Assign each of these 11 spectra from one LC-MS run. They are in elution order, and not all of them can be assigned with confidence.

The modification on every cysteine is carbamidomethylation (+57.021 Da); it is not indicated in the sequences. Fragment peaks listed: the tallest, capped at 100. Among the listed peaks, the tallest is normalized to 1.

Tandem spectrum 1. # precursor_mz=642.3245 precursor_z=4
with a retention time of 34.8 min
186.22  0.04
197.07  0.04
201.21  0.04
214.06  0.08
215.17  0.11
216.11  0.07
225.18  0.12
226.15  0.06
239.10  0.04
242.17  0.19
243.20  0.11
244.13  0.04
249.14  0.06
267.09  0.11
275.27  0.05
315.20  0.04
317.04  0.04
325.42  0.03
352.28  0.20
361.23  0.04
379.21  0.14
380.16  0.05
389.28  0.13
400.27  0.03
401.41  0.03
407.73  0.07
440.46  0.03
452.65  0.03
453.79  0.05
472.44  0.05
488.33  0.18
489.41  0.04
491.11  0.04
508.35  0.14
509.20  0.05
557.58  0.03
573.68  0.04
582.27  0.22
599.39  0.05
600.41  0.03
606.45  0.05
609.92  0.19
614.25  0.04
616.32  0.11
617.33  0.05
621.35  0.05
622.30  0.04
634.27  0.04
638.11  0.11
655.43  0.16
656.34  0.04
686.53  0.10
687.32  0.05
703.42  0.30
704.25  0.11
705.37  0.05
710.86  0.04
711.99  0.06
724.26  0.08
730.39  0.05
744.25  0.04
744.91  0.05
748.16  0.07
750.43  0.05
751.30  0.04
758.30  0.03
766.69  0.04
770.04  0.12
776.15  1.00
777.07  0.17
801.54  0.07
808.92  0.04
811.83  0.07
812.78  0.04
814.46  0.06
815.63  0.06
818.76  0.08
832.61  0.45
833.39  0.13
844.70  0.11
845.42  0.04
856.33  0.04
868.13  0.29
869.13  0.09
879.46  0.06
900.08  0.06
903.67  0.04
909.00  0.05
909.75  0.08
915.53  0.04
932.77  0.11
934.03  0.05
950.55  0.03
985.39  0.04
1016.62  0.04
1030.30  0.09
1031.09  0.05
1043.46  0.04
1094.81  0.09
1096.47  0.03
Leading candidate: no peptide assigned

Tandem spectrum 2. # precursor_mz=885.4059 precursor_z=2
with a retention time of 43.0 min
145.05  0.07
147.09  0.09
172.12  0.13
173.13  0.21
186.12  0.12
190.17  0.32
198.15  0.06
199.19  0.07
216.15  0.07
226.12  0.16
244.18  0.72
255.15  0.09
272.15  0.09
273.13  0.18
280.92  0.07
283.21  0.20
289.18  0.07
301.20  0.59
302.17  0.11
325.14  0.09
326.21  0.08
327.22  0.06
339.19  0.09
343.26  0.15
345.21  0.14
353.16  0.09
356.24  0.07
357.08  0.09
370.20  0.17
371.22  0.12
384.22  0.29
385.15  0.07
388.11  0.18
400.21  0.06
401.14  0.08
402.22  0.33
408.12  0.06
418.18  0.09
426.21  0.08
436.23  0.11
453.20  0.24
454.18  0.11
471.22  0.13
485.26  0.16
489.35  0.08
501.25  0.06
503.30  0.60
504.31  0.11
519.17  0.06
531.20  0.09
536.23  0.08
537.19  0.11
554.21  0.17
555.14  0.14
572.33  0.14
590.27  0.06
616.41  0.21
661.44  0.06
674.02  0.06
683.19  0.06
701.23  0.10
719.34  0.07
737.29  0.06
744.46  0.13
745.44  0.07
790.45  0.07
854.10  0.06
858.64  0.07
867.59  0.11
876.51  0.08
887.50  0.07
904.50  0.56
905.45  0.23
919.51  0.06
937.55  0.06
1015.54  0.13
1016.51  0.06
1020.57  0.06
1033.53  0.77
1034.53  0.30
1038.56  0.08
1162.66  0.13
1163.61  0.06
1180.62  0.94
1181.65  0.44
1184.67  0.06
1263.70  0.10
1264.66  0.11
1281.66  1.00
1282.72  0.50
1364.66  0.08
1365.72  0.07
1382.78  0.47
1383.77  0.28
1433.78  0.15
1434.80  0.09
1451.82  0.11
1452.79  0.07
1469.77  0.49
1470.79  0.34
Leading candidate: N[Deamidated]GQSTTFECQITGTPK (0.95)
Modified residues: deamidation on N1
Formula: C73H116N20O29S
Monoisotopic mass: 1768.7938 Da
Mass error: +2.0 ppm
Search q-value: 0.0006
Ion assignments: a2 at 145.05 | y1 at 147.09 | b2 at 173.13 | y2-H2O at 226.12 | y2 at 244.18 | a3 at 273.13 | b3-H2O at 283.21 | b3 at 301.20 | y3 at 345.21 | b4-H2O at 370.20 | y4-H2O at 384.22 | b4 at 388.11 | y4 at 402.22 | b5-H2O at 471.22 | y5-H2O at 485.26 | b5 at 489.35 | y5 at 503.30 | y5 isotope at 504.31 | b6-H2O at 572.33 | b6 at 590.27 | y6 at 616.41 | b7-H2O at 719.34 | b7 at 737.29 | y7 at 744.46 | y7 isotope at 745.44 | y14-H2O++ at 790.45 | prec-H2O++ at 876.51 | y8-NH3 at 887.50 | y8 at 904.50 | y8 isotope at 905.45 | y9-H2O at 1015.54 | y9 at 1033.53 | y9 isotope at 1034.53 | y10 at 1180.62 | y10 isotope at 1181.65 | y11-NH3 at 1264.66 | y11 at 1281.66 | y11 isotope at 1282.72 | y12-H2O at 1364.66 | y12 at 1382.78 | y12 isotope at 1383.77 | y13 at 1469.77 | y13 isotope at 1470.79

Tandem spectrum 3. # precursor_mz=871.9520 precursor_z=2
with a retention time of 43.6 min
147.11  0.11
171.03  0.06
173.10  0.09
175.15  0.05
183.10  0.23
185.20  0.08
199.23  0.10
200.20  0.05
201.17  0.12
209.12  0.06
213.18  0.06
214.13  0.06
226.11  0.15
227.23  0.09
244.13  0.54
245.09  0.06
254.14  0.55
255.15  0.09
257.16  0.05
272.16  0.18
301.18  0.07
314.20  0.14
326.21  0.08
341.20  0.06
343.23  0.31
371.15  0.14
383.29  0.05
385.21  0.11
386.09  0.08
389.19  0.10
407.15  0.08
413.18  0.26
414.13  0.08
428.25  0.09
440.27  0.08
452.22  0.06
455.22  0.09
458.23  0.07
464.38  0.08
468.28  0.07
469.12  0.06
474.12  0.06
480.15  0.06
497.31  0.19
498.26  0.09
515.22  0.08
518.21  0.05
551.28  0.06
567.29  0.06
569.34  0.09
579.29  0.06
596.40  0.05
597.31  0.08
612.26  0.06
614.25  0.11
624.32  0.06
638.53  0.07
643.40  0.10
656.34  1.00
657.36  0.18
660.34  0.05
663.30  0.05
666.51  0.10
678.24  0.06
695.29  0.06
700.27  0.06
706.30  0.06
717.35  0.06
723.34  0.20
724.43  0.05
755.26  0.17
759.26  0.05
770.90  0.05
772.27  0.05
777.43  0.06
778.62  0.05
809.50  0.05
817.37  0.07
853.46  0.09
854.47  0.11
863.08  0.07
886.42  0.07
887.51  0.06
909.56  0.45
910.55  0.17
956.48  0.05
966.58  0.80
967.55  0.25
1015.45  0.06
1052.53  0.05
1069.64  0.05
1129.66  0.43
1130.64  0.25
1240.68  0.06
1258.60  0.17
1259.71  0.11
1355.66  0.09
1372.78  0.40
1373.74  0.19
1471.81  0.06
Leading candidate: VTAVNEYGPGVPTDVPK (0.99)
Modified residues: none
Formula: C78H123N19O26
Monoisotopic mass: 1741.8887 Da
Mass error: +0.4 ppm
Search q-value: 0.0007
Ion assignments: y1 at 147.11 | a2 at 173.10 | b2-H2O at 183.10 | b2 at 201.17 | y2-H2O at 226.11 | y2 or a3 at 244.13 | b3-H2O at 254.14 | b3 at 272.16 | y3-NH3 at 326.21 | y3 at 343.23 | b4 at 371.15 | y4-H2O at 440.27 | y9++ at 455.22 | y4 at 458.23 | b5-NH3 at 468.28 | b6-H2O at 596.40 | b6-NH3 at 597.31 | b6 at 614.25 | y6 at 656.34 | y6 isotope at 657.36 | y7 at 755.26 | b7-H2O at 759.26 | b7 at 777.43 | b8-NH3 at 817.37 | prec-H2O++ at 863.08 | y9 at 909.56 | y9 isotope at 910.55 | y10 at 966.58 | y10 isotope at 967.55 | b11-H2O at 1069.64 | y11 at 1129.66 | y11 isotope at 1130.64 | y12-H2O at 1240.68 | y12 at 1258.60 | y12 isotope at 1259.71 | y13-NH3 at 1355.66 | y13 at 1372.78 | y13 isotope at 1373.74

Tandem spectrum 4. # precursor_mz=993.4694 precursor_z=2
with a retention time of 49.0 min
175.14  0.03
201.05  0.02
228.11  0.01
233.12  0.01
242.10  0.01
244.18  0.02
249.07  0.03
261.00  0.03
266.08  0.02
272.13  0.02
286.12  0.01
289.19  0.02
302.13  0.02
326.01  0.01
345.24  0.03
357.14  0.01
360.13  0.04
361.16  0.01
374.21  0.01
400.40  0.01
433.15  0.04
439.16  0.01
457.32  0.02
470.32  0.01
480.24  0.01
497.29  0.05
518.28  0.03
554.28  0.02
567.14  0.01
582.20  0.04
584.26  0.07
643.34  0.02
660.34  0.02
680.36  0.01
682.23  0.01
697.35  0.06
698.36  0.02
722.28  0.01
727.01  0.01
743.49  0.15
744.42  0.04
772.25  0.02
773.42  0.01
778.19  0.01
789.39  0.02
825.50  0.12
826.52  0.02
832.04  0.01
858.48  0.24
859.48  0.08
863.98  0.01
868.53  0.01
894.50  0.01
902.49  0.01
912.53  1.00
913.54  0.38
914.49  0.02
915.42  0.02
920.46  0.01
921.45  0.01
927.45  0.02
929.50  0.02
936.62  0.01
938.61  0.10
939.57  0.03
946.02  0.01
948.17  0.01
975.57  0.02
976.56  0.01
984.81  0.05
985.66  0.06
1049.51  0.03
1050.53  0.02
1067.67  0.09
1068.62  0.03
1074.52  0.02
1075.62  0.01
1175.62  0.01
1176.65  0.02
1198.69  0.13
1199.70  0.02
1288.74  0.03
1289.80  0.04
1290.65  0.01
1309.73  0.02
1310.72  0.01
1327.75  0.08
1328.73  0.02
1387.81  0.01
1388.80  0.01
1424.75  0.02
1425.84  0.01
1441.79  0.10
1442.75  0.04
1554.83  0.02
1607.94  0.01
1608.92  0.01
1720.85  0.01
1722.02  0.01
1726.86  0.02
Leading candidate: M[Oxidation]EGDLN[Deamidated]EIEIQLSHANR (0.90)
Modified residues: oxidation on M1 and deamidation on N6
Formula: C81H132N24O32S
Monoisotopic mass: 1984.9160 Da
Mass error: +4.1 ppm
Ion assignments: y1 at 175.14 | a2 at 249.07 | y3 at 360.13 | y4 at 497.29 | y5 at 584.26 | y6 at 697.35 | y6 isotope at 698.36 | y7 at 825.50 | y7 isotope at 826.52 | y8 at 938.61 | y8 isotope at 939.57 | y9-H2O at 1049.51 | y9 at 1067.67 | y9 isotope at 1068.62 | b11 at 1289.80 | b11 isotope at 1290.65 | y11 at 1309.73 | y11 isotope at 1310.72

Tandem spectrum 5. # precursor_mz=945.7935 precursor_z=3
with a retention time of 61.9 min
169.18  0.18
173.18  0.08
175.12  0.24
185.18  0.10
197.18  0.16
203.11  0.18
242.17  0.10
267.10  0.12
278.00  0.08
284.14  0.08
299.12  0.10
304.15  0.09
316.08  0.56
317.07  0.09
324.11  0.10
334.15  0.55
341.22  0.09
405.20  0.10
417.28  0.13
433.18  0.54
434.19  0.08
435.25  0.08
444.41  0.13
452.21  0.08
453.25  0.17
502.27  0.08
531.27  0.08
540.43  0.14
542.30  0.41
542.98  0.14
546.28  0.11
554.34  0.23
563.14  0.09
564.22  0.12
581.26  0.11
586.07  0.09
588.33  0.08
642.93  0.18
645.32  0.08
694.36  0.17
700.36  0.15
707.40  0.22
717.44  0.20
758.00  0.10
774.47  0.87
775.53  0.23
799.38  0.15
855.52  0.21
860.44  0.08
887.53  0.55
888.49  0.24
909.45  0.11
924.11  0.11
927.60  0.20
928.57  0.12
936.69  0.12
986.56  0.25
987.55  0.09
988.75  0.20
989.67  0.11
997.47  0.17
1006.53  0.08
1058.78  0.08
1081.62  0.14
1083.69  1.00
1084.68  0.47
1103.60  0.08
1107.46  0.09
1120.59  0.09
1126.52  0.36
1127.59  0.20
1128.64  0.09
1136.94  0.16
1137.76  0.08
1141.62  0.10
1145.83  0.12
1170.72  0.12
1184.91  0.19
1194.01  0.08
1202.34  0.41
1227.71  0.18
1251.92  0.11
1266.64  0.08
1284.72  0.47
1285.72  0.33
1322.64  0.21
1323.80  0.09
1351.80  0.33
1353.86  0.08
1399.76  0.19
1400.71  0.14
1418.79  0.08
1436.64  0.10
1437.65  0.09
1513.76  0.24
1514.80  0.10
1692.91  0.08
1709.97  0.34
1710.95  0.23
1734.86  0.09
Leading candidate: DSMVIQWHEPVNN[Deamidated]GGSPVIGYHLER (0.95)
Modified residues: deamidation on N13
Formula: C125H187N35O39S
Monoisotopic mass: 2834.3446 Da
Mass error: +5.0 ppm
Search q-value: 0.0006
Ion assignments: y1 at 175.12 | b2-H2O at 185.18 | b2 at 203.11 | y2 at 304.15 | b3-H2O at 316.08 | b3 at 334.15 | a4 at 405.20 | y3 at 417.28 | b4 at 433.18 | b4 isotope at 434.19 | y7-H2O++ at 435.25 | y7++ at 444.41 | y9++ at 542.30 | b5 at 546.28 | y4 at 554.34 | y10++ at 586.07 | y12++ at 642.93 | y13++ or y5-NH3 at 700.36 | y5 at 717.44 | y6 at 774.47 | y6 isotope at 775.53 | y16++ at 855.52 | b7 at 860.44 | y7 at 887.53 | y7 isotope at 888.49 | y8 at 986.56 | y8 isotope at 987.55 | y18++ at 988.75 | b8 at 997.47 | y19++ at 1081.62 | y9 at 1083.69 | y9 isotope at 1084.68 | b9 at 1126.52 | b9 isotope at 1127.59 | b21++ at 1141.62 | y20++ at 1145.83 | y10 at 1170.72 | y21++ at 1202.34 | y11 at 1227.71 | y22++ at 1251.92 | b23++ at 1266.64 | y12 at 1284.72 | y12 isotope at 1285.72 | b11 at 1322.64 | b11 isotope at 1323.80 | y24-H2O++ at 1351.80 | y13 at 1399.76 | y13 isotope at 1400.71 | b12 at 1436.64 | b12 isotope at 1437.65 | y14 at 1513.76 | y14 isotope at 1514.80 | y16-NH3 at 1692.91 | y16 at 1709.97 | y16 isotope at 1710.95

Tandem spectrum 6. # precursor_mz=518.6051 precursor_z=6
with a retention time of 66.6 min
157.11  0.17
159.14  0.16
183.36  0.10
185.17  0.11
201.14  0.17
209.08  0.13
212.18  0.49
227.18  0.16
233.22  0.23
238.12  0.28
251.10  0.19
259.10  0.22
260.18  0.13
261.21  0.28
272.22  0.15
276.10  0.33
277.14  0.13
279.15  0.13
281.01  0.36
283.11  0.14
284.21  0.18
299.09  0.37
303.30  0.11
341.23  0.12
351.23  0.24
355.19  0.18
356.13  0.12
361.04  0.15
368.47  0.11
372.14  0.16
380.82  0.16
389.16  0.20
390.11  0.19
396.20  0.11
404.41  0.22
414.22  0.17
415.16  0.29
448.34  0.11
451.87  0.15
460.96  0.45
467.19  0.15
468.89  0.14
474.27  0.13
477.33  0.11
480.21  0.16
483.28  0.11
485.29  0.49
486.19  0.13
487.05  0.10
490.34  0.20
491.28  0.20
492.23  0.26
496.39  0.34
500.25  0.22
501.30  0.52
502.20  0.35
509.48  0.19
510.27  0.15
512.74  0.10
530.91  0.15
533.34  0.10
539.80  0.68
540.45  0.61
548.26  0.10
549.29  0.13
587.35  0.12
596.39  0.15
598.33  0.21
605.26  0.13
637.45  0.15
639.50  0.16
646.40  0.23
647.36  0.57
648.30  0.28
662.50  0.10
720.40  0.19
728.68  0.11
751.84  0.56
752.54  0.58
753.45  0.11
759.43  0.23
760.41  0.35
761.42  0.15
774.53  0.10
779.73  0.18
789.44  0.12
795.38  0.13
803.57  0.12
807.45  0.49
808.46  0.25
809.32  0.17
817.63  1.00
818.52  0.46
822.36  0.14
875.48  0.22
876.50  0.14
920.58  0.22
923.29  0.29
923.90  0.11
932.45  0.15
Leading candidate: not identified

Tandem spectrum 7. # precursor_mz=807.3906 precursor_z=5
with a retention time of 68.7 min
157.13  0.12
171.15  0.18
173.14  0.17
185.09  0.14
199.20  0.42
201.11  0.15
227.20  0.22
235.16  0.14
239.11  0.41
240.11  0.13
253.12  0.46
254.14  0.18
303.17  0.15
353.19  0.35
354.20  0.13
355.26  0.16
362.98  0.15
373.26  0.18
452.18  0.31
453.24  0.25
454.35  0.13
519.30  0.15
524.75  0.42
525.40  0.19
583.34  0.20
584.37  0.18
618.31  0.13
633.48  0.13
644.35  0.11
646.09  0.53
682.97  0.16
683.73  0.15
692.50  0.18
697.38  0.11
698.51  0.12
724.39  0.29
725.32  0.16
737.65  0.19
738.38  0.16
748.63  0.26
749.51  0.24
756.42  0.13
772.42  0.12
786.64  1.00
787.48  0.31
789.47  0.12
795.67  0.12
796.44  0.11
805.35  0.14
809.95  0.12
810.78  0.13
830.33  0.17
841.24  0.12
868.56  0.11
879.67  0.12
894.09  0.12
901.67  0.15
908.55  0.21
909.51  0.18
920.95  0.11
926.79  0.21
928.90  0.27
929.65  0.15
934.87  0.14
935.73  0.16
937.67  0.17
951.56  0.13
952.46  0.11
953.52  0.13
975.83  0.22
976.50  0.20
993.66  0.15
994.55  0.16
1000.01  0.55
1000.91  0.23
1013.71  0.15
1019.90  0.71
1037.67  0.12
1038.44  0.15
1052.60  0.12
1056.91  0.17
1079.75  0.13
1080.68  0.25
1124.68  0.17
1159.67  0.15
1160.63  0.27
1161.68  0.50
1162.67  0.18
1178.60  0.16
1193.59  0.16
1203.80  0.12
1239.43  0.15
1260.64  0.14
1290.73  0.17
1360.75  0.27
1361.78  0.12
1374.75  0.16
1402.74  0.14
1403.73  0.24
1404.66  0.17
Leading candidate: AENEAGVGHPSEPTEILSIEDPTSPPSPPLDLHVTDAGR as its M+1 isotope (0.75) / AEN[Deamidated]EAGVGHPSEPTEILSIEDPTSPPSPPLDLHVTDAGR (0.15)
Deamidation and a 13C precursor both add about 1 Da.
Ion assignments for the leading candidate: y1-H2O at 157.13 | a2 at 173.14 | b2 at 201.11 | y3 at 303.17 | y5 at 519.30 | b11++ at 525.40 | y6 at 618.31 | y12++ at 646.09 | y15++ at 786.64 | b16++ at 809.95 | y8 at 868.56 | b12 at 1178.60 | y11 at 1193.59 | y12 at 1290.73

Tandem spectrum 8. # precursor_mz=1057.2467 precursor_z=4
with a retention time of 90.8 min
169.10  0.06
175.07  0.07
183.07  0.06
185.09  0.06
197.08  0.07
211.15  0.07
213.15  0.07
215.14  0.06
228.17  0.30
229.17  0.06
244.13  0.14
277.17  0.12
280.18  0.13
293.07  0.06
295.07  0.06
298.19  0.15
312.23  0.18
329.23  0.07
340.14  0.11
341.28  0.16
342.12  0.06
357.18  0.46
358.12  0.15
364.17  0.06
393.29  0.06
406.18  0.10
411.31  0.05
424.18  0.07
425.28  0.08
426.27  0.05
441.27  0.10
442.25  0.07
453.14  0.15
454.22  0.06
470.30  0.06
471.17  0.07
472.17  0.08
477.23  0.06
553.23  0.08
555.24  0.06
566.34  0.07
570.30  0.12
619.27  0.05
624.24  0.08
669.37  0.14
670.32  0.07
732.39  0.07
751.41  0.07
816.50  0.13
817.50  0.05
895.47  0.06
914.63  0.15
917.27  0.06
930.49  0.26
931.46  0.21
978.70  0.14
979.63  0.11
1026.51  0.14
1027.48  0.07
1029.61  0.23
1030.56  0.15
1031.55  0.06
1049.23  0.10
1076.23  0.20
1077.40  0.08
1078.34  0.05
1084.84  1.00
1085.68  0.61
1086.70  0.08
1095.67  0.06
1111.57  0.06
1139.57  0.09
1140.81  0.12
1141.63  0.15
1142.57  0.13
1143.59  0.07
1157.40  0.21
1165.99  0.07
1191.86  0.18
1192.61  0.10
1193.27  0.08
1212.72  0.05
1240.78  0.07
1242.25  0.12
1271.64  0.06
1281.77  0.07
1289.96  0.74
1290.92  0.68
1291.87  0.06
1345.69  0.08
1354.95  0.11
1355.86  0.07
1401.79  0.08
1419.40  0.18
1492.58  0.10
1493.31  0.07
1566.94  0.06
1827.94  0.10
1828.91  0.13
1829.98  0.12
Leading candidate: LNEIDFYEAFM[Oxidation]EEPVTIPDKPN[Deamidated]SEEEIVNFVEEHR (0.40) / LNEIDFYEAFM[Oxidation]EEPVTIPDKPNSEEEIVN[Deamidated]FVEEHR (0.30) / LNEIDFYEAFM[Oxidation]EEPVTIPDKPNSEEEIVNFVEEHR as its M+1 isotope (0.20) / another sequence or form (0.10)
Ion assignments for the leading candidate: y1 at 175.07 | b2-NH3 at 211.15 | b2 at 228.17 | y2 at 312.23 | a3 at 329.23 | b3-NH3 at 340.14 | b3 at 357.18 | b3 isotope at 358.12 | y3-NH3 at 424.18 | y3 at 441.27 | b4 at 470.30 | y4-NH3 at 553.23 | y4 at 570.30 | y5 at 669.37 | y5 isotope at 670.32 | b6 at 732.39 | y6 at 816.50 | y6 isotope at 817.50 | b7 at 895.47 | y7 at 930.49 | y8 or b17++ at 1029.61 | y18-H2O++ at 1076.23 | y18++ at 1084.84 | b9 at 1095.67 | y19++ at 1141.63 | y10 at 1271.64 | y22++ at 1289.96 | y23++ at 1354.95 | y24++ at 1419.40 | y25++ at 1492.58 | y15 at 1828.91 | y15 isotope at 1829.98

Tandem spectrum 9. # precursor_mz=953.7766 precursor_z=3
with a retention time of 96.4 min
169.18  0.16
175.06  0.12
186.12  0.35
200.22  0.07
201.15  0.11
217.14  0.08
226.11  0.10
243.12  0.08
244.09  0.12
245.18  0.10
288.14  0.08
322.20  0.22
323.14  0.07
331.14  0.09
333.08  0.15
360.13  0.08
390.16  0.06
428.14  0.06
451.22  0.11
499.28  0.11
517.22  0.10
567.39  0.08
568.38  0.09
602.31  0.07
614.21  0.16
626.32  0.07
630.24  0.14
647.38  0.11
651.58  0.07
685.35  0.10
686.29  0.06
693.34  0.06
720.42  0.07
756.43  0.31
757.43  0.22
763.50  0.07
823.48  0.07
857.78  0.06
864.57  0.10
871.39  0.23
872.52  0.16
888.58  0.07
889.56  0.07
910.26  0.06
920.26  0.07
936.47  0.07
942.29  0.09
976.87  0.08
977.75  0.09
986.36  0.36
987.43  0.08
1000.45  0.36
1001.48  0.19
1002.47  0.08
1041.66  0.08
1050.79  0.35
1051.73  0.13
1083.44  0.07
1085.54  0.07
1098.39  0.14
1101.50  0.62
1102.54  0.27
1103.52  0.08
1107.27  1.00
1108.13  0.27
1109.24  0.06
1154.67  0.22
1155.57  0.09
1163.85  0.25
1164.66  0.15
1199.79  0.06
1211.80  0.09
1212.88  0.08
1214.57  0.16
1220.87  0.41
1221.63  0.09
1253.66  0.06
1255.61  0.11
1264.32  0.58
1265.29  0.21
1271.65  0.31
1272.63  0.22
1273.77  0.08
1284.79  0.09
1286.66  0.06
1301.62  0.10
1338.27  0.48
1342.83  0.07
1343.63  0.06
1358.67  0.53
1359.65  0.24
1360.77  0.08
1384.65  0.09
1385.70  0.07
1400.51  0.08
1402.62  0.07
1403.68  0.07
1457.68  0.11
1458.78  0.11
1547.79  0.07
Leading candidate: ANFSNILENEFTVSGLTEDAAYEFR + a sodium ion in place of a proton (+21.982 Da) (site open) (0.90)
Ion assignments: b2-NH3 at 169.18 | y1 at 175.06 | b2 at 186.12 | y3++ at 226.11 | y2 at 322.20 | b3 at 333.08 | y3 at 451.22 | b5-NH3 at 517.22 | y4 at 614.21 | b6-NH3 at 630.24 | b6 at 647.38 | y5 at 685.35 | y13-H2O++ at 720.42 | y6 at 756.43 | b15++ at 823.48 | y7 at 871.39 | y7 isotope at 872.52 | y8 at 1000.45 | y8 isotope at 1001.48 | y18-H2O++ at 1041.66 | y18++ at 1050.79 | y9-H2O at 1083.44 | y9 at 1101.50 | y9 isotope at 1102.54 | y19++ at 1107.27 | b10 or y20-H2O++ at 1154.67 | y20++ at 1163.85 | y10 at 1214.57 | y21++ at 1220.87 | y11-H2O at 1253.66 | y22++ at 1264.32 | y11 at 1271.65 | y11 isotope at 1272.63 | b11 at 1301.62 | y12 at 1358.67 | y12 isotope at 1359.65 | b12-H2O at 1384.65 | b12-H2O isotope at 1385.70 | b12 at 1402.62 | b12 isotope at 1403.68 | y13 at 1457.68 | y13 isotope at 1458.78

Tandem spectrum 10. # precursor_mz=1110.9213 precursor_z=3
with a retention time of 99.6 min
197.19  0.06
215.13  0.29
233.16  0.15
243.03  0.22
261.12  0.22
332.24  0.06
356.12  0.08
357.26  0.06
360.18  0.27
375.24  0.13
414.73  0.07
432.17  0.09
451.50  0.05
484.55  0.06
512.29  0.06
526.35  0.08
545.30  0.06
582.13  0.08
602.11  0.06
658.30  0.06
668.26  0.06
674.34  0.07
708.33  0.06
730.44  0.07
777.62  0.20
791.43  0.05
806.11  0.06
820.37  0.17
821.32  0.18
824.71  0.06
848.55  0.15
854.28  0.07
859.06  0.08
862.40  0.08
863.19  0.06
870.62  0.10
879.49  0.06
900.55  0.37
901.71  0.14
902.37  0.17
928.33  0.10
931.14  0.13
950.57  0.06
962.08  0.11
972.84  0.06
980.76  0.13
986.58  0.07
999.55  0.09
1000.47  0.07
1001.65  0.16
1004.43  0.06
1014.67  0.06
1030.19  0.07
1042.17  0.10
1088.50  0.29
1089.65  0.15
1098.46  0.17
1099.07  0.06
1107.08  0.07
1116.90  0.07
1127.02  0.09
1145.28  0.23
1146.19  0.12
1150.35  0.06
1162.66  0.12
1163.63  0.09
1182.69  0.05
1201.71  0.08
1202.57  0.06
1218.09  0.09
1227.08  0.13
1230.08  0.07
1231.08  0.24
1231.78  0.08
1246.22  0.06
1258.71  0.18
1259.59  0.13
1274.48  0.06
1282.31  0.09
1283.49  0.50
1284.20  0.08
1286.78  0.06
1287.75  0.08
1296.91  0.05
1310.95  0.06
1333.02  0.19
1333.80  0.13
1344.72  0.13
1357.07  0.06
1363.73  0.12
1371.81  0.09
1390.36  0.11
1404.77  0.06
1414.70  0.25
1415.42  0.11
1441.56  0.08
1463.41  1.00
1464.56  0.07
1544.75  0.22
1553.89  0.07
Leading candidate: EIYPYVIQELRPTLN[Deamidated]ELGISTPEELGLDK (0.55) / EIYPYVIQ[Deamidated]ELRPTLNELGISTPEELGLDK (0.30) / another sequence or form (0.15)
The doubt is over which residue is modified.
Ion assignments for the leading candidate: a2 at 215.13 | b2 at 243.03 | y3 at 375.24 | y4 at 432.17 | y5 at 545.30 | y6 at 674.34 | y8 at 900.55 | y8 isotope at 901.71 | b16++ at 980.76 | y9 at 1001.65 | y19++ at 1042.17 | y10 at 1088.50 | y10 isotope at 1089.65 | y20++ at 1098.46 | y11 at 1201.71 | y11 isotope at 1202.57 | y22++ at 1227.08 | y12 at 1258.71 | y12 isotope at 1259.59 | y23++ at 1283.49 | y13 at 1371.81 | b11 at 1404.77 | y25++ at 1414.70 | y26++ at 1463.41 | y27++ at 1544.75

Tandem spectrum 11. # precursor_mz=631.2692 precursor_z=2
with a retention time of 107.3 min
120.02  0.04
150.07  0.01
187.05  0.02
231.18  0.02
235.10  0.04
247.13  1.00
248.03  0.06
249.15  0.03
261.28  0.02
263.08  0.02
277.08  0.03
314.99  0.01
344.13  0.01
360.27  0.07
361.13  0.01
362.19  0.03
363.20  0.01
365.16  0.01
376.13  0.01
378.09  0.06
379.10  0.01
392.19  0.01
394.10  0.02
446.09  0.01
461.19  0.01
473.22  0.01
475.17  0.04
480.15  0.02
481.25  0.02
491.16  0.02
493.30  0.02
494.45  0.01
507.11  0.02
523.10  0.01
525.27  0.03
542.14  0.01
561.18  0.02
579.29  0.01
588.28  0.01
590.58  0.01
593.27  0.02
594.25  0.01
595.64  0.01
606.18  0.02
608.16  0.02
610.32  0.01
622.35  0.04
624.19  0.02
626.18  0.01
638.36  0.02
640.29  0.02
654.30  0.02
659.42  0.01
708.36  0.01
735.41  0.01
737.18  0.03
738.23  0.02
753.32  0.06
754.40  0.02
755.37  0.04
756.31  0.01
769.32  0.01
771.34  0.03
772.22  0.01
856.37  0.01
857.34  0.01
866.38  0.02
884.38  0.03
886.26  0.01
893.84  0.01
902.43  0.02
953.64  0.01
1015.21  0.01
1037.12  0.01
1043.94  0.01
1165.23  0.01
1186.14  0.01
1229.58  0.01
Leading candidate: MMDFETFLPM (0.99)
Modified residues: none
Formula: C57H84N10O16S3
Monoisotopic mass: 1260.5229 Da
Mass error: +0.8 ppm
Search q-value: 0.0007
Ion assignments: immonium F at 120.02 | a2 at 235.10 | y2 at 247.13 | b2 at 263.08 | y3 at 360.27 | y3 isotope at 361.13 | b3 at 378.09 | b3 isotope at 379.10 | b4 at 525.27 | prec-H2O++ at 622.35 | b6 at 755.37 | b6 isotope at 756.31

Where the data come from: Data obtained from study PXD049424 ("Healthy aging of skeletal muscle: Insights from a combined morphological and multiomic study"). organism=Homo sapiens. Label-free proteomic profiling of healthy human skeletal muscle biopsies from two groups, to describe molecular differences in muscle under physiological conditions. The proteomes of the two groups were compared as part of a combined morphological, transcriptomic and proteomic study. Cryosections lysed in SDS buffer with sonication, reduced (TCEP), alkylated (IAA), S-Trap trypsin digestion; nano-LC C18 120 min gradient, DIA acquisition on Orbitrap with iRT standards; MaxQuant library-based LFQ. The sample: material: skeletal muscle biopsy; clinical group: healthy (no neuromuscular disorder); extract: whole tissue protein lysate, tryptic digest. Digestion enzyme: trypsin. The instrument in this experiment was Orbitrap Fusion Lumos; ions were fragmented by HCD. Fragment masses are of low resolution, good to about 0.5 m/z.